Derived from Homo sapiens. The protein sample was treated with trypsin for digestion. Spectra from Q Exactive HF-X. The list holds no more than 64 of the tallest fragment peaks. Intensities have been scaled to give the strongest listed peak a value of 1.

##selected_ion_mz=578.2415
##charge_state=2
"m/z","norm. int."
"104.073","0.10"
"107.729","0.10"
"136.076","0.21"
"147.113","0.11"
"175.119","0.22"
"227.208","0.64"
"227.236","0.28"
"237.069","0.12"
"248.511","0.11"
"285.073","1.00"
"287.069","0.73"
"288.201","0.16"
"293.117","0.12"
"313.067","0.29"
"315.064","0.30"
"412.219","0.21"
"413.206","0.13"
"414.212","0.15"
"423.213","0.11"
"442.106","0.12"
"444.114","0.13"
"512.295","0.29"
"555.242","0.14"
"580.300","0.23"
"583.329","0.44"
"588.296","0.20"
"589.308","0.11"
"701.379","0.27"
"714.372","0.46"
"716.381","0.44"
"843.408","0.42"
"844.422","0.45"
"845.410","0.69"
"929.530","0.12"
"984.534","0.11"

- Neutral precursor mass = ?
  In daltons, 1154.468, from (m/z − 1.00728) × 2.

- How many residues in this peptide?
  Number of residues: 9.

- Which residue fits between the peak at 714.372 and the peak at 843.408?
  Observed difference: 129.036. Matching residue: glutamate (E). Residue mass: 129.043.

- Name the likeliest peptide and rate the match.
  C[Methylthio]YEMASHLR
Confidence in the match: confident, 99%
Alternatives: n/a

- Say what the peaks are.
  136.076 = imm(Y), 175.119 = y1, 285.073 = a2, 288.201 = y2, 313.067 = b2, 413.206 = y7-H2O 2+, 442.106 = b3, 512.295 = y4, 583.329 = y5, 714.372 = y6, 843.408 = y7